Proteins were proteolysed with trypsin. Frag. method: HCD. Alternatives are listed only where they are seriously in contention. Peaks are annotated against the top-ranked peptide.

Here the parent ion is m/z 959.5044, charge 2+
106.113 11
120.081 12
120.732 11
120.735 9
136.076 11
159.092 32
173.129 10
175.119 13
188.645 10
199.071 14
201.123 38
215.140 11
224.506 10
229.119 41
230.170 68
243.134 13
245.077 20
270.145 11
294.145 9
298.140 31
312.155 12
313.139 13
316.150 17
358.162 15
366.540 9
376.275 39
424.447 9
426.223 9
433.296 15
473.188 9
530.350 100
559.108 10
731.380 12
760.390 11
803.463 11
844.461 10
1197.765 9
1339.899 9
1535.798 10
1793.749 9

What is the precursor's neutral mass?
M = (m/z − 1.00728) × 2 = 1916.994 Da.

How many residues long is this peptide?
It has 15 residues.

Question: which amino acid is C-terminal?
Lysine (K).

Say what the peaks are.
159.092 = W immonium | 230.170 = cleaved tag | 245.077 = b_2 | 298.140 = int LDS-H2O | 316.150 = int LDS | 358.162 = b_3 | 376.275 = y_1 | 433.296 = y_2 | 473.188 = b_4 | 530.350 = y_3 | 803.463 = y_5

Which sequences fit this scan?
EDLDSLVELTSWPGK(tmt) (prob. 99%)